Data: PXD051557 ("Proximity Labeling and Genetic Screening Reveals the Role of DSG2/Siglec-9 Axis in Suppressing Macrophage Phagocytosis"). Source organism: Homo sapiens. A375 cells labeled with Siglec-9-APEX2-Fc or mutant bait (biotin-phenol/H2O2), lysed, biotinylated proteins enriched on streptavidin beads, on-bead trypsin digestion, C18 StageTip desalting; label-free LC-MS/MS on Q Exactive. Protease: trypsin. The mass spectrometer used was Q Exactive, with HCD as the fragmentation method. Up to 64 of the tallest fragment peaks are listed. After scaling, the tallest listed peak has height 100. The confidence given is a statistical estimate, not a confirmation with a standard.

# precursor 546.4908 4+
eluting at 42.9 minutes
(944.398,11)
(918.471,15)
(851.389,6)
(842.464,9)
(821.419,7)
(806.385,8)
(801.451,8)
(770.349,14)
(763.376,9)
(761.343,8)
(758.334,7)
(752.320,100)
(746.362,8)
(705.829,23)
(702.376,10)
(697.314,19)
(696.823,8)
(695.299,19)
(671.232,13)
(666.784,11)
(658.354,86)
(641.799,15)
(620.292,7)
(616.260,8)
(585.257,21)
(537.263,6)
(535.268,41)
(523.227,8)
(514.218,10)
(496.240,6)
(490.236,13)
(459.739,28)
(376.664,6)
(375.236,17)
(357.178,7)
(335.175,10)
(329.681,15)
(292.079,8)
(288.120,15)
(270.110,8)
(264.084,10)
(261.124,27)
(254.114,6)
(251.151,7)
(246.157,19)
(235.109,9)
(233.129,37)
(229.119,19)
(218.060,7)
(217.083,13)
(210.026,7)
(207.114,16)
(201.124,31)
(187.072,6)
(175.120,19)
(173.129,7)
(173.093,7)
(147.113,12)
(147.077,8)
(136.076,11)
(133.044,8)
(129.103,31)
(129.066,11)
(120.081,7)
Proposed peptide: AGNEKEEGETADTVGC[Carbamidomethyl]C[Carbamidomethyl]SLR
ID confidence: 99%
PTMs: carbamidomethylation on C16 and carbamidomethylation on C17 | Elemental formula: C84H139N27O37S2 | Intensity explained: 31% | Bonds covered: 11 of 19 | From protein: DNA topoisomerase 1 (TOP1, P11387) | Organism: Homo sapiens
Assignments: y6 at 752.320; y4 at 535.268; y1 at 175.120; y5 at 695.299; y3 at 375.236; GET internal at 288.120; b9 at 944.398; b2 at 129.066; b13^2+ at 666.784; b10-18^2+ at 514.218; immonium C(cam) at 133.044; b10^2+ at 523.227; b12^2+ at 616.260; GET-18 internal at 270.110; b7 at 758.334; y7 at 851.389; y6^2+ at 376.664